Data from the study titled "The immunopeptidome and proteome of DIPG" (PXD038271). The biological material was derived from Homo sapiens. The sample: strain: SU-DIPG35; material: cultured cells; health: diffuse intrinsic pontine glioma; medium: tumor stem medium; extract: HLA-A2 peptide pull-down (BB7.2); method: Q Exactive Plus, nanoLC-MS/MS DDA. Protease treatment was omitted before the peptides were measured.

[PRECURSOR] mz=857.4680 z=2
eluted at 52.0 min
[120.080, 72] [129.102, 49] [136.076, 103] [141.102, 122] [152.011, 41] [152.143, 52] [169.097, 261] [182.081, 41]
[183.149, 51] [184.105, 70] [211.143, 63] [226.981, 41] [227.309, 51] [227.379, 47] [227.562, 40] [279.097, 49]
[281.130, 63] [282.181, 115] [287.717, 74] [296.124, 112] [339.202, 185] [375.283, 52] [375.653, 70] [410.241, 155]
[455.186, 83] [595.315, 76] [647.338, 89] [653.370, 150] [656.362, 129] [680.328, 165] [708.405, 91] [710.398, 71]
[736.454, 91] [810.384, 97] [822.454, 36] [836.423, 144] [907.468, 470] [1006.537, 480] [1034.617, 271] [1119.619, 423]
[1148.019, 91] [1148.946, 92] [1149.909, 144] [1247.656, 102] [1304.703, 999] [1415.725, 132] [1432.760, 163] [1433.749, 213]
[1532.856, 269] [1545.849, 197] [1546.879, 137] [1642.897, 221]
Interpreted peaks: 136.076 (Imm-Y) | 141.102 (a2) | 169.097 (b2) | 182.081 (y1) | 183.149 (int(PL-CO)) | 211.143 (int(PL)) | 279.097 (y2-NH3) | 282.181 (b3) | 296.124 (y2) | 339.202 (int(PLQ)) | 410.241 (b4) | 595.315 (b6) | 653.370 (b13++) | 680.328 (y6) | 708.405 (b7) | 836.423 (y7) | 907.468 (y8) | 1006.537 (y9) | 1034.617 (b10) | 1119.619 (y10) | 1304.703 (y12) | 1415.725 (y13-NH3) | 1432.760 (y13) | 1532.856 (b15) | 1545.849 (y14) | 1642.897 (y15)
Matches:
#1 APLQGQLVARPSSINY	99%
Calculated monoisotopic mass: 1712.9210 Da; Error: +0.3 ppm; Share of listed intensity explained: 72%; Cleavages seen: 12 of 15; Order not fixed by the main ion series: G5-Q6, P11-S13